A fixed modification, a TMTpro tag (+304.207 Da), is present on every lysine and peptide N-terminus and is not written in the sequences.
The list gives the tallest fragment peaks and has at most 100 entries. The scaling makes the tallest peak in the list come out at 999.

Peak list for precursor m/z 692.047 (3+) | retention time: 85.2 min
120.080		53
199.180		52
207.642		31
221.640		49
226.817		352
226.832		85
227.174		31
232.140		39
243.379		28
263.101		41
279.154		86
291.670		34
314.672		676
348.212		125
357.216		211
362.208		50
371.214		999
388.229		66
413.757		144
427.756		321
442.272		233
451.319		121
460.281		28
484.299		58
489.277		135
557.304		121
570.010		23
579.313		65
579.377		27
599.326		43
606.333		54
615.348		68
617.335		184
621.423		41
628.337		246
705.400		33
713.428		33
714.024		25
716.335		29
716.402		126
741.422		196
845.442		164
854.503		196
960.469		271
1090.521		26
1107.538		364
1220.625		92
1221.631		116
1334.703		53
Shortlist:
1) HN(deam)ALLIFDEVQTGVGR [near certain, 99%]
Mods: deamidation on N2; Molecular formula: C86[13C]7H149N23[15N]2O28; Theoretical neutral mass: 2073.1179 Da; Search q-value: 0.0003; Measured neutral mass: 2073.119 Da
Ions assigned: 120.080: imm F, 199.180: int LL-CO, 221.640: b1++, 227.174: int LL, 232.140: y2+, 263.101: int FD, 279.154: b2++, 314.672: b3++, 362.208: b4-H2O++, 371.214: b4++, 388.229: y4+, 427.756: b5++, 442.272: b1+, 484.299: b6++, 489.277: y5+, 557.304: b2+, 599.326: y6-H2O+, 615.348: b8++, 617.335: y6+, 628.337: b3+, 713.428: a4+, 716.402: y7+, 741.422: b4+, 845.442: y8+, 854.503: b5+, 960.469: y9+, 1090.521: y10-NH3+, 1107.538: y10+, 1220.625: y11+, 1221.631: y11+ isotope

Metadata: The peptides result from digestion with trypsin. Tandem mass spectra were obtained on Orbitrap Fusion Lumos.